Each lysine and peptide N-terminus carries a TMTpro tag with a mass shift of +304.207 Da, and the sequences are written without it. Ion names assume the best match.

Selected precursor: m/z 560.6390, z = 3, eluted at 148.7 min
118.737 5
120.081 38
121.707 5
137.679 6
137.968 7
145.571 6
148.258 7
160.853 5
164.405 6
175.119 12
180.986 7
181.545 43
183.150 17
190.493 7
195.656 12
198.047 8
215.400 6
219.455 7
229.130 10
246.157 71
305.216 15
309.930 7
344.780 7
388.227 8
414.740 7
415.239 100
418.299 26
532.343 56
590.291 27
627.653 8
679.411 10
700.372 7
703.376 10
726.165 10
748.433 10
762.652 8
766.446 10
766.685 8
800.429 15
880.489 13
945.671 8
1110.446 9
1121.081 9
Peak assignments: 246.157 -> y2 | 532.343 -> b2 | 120.081 -> imm(F) | 590.291 -> y6 | 418.299 -> b1 | 305.216 -> cleaved tag | 800.429 -> y8 | 880.489 -> b5 | 175.119 -> y1 | 766.446 -> b4 | 703.376 -> y7 | 748.433 -> b4-H2O | 229.130 -> y2-NH3 | 679.411 -> b3
Call: INFSNPLSAADAR, 0.99
PTMs: only the fixed ones
Bond coverage: 9 of 12
Protein's organism: Mus musculus
Order not fixed by the main ion series: S8-D11

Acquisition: Source organism: Mus musculus. The sample: strain: Ts65Dn x B6C3F1 offspring; material: cerebral cortex synaptic fraction; extract: Triton-insoluble synaptic fraction. The digest was prepared with trypsin. The instrument was Orbitrap Fusion.